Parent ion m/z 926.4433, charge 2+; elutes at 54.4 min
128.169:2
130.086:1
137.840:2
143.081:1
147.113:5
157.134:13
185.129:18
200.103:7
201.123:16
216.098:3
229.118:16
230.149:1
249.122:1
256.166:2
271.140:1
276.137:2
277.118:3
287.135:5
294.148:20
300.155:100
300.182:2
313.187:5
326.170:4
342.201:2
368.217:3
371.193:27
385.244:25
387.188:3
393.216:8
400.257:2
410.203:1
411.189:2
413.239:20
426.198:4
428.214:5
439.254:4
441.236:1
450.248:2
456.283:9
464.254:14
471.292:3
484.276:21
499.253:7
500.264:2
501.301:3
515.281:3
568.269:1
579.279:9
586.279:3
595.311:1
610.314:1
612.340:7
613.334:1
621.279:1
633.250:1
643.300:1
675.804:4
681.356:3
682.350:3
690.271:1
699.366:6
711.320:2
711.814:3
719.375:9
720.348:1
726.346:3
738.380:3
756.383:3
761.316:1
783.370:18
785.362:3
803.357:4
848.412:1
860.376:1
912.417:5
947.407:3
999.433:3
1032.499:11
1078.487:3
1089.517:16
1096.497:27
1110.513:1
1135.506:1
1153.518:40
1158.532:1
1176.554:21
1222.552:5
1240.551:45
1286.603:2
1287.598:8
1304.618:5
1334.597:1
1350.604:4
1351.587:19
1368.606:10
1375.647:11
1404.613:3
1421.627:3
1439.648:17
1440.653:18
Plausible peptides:
1) ALDIAQSGPSEGFDAVM[Oxidation]K, 0.99
Calculated monoisotopic mass: 1850.8720 Da; Share of listed intensity explained: 84%; Backbone bonds with an ion: 15 of 17; Protein's organism: Paracoccus denitrificans
Fragment ions: y(1)-NH3 130.086; y(1) 147.113; a(2) 157.134; b(2) 185.129; internal AQ 200.103; internal LD-CO 201.123; internal QS 216.098; internal LD 229.118; y(2)-CH4SO 230.149; y(2)-H2O 276.137; y(2)-NH3 277.118; internal AQS 287.135; y(2) 294.148; b(3) 300.155; internal IAQ 313.187; internal LDI 342.201; a(4) 385.244; y(3) 393.216; y(4)-CH4SO 400.257; b(4) 413.239; internal DIAQ 428.214; a(5) 456.283; y(4) 464.254; b(5) 484.276; y(5)-CH4SO 515.281; y(5) 579.279; b(6)-NH3 595.311; b(6) 612.340; internal PSEGFD 633.250; y(13)-H2O++ 675.804; b(7)-H2O 681.356; b(7) 699.366; y(14)-H2O++ 711.320; y(14)-NH3++ 711.814; y(7)-CH4SO 719.375; y(6) 726.346; b(8)-H2O 738.380; b(8) 756.383; y(7) 783.370; y(8)-CH4SO 848.412; y(8) 912.417; y(10)-CH4SO 1032.499; y(10)-H2O 1078.487; y(11)-CH4SO 1089.517; y(10) 1096.497; y(11)-H2O 1135.506; y(11) 1153.518; y(12)-CH4SO 1176.554; y(12)-H2O 1222.552; y(12) 1240.551; y(13)-CH4SO 1304.618; y(13)-H2O 1350.604; y(13)-NH3 1351.587; y(13) 1368.606; y(14)-CH4SO 1375.647; y(14)-H2O 1421.627; y(14) 1439.648; y(14) isotope 1440.653

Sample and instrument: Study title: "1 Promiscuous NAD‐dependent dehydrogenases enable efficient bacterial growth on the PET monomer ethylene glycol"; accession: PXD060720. Species: Paracoccus denitrificans SD1. Cell pellets lysed in detergent with heat and sonication, reduced (TCEP), alkylated (iodoacetamide), SP3 cleanup and tryptic digest, C18 desalting; nanoLC C18 reversed-phase, Orbitrap, data-independent acquisition. Sample conditions: material: cells. Digestion protease: trypsin. These are HCD spectra acquired on Orbitrap Exploris 480.